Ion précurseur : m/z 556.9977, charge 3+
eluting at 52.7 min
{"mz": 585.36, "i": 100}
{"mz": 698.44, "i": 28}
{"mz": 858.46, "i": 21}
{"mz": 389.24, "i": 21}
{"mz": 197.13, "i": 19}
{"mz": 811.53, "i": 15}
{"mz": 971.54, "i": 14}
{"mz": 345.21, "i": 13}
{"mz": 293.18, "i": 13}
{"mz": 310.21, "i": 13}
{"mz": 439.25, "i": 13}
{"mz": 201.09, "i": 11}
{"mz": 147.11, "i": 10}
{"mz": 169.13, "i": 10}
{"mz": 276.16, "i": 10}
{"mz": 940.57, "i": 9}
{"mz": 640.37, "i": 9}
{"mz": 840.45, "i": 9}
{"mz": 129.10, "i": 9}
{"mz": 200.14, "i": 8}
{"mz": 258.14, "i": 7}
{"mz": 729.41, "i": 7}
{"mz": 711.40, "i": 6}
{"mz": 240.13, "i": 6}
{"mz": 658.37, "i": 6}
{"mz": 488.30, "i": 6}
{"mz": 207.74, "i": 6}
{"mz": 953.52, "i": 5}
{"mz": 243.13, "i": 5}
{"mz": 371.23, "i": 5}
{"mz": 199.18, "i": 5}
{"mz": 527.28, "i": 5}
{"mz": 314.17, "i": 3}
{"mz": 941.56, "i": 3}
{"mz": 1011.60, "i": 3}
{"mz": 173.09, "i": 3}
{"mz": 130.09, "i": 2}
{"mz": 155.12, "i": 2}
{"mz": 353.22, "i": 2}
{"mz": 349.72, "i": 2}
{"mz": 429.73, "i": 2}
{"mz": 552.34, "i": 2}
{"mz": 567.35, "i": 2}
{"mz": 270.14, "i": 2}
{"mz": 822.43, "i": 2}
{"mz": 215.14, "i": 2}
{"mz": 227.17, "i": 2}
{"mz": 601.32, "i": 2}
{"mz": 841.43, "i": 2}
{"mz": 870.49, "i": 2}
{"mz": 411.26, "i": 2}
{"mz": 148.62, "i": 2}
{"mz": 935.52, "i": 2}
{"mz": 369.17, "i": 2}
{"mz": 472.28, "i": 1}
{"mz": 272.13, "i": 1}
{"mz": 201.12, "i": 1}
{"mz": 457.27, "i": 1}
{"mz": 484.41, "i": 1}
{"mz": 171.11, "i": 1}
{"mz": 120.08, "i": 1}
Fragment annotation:
- y1, 147.11
- y2, 276.16
- y3, 389.24
- y4, 488.30
- y5, 585.36
- y5 2+, 293.18
- y6, 698.44
- y6 2+, 349.72
- y7, 811.53
- y8, 940.57
- y9, 1011.60
- b2, 258.14
- b3, 371.23
- b6, 658.37
- b7, 729.41
- b8, 858.46
- b8 2+, 429.73
- b9, 971.54
- y1-H2O, 129.10
- y1-NH3, 130.09
- y5-H2O, 567.35
- b2-H2O, 240.13
- b3-H2O, 353.22
- b5-H2O, 527.28
- b6-H2O, 640.37
- b7-H2O, 711.40
- b8-H2O, 840.45
- b8-NH3, 841.43
- b9-H2O, 953.52
- int(PV-CO), 169.13
- int(AE-CO), 173.09
- int(PV), 197.13
- int(LL-CO), 199.18
- int(AE), 201.09
- int(IS), 201.12
- int(EL-CO), 215.14
- int(LL), 227.17
- int(EL), 243.13
- int(LPV), 310.21
- int(LAE), 314.17
- int(PVLE), 439.25
Proposed peptides:
1) EKISSLAELLPVLEK 99%
Mods: none
Chemical formula: C76H133N17O24
Calculated monoisotopic mass: 1667.9709 Da
Mass error: +0.2 ppm
Explained intensity: 88%
Bond coverage: 11 of 14
From protein: Chaperonin GroEL (groEL, A0A9R0U687)
Protein positions: 223-237
Taxon: Amycolatopsis mediterranei
Order taken from the database: E1-K2, S4-L6

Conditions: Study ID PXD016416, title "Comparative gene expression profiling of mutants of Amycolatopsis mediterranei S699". Species sampled: Amycolatopsis mediterranei S699. Recorded for this sample: material: cells. The digestion used trypsin. MS instrument: Q Exactive.